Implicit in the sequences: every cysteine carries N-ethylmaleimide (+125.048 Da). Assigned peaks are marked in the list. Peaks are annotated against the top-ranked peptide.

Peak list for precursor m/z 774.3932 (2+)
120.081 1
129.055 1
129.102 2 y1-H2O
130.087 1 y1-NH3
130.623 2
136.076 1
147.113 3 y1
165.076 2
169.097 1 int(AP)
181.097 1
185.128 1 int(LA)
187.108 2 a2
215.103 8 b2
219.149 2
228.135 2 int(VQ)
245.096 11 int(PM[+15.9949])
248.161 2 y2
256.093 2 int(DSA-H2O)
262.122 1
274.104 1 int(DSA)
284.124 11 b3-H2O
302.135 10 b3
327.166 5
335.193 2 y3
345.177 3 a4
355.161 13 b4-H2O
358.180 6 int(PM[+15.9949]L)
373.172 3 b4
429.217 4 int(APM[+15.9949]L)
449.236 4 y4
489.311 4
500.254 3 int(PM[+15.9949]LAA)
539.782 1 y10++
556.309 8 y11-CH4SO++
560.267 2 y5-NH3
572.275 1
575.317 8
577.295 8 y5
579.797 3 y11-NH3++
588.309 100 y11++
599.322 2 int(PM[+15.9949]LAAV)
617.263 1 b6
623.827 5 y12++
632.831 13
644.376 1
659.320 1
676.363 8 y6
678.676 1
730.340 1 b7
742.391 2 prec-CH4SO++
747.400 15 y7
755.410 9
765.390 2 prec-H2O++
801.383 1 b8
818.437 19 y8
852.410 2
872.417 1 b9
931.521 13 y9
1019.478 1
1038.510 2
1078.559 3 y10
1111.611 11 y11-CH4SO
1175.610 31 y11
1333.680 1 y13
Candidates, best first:
* VDSAPM[+15.9949]LAAVQNSTK: 99%
Modified residues: oxidation on M6; Elemental formula: C64H110N18O24S; Monoisotopic mass: 1546.7661 Da; Precursor mass error: +3.7 ppm; Backbone bonds with an ion: 13 of 14; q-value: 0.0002; Organism: Drosophila melanogaster

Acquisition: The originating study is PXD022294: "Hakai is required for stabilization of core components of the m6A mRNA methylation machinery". Derived from Drosophila melanogaster. Experimental condition: strain: S2R+; material: cells; silac mix: Hakai knockdown (heavy) vs lacZ control knockdown (light), forward. Cleaved with trypsin. Recorded with HCD fragmentation (instrument: Q Exactive Plus).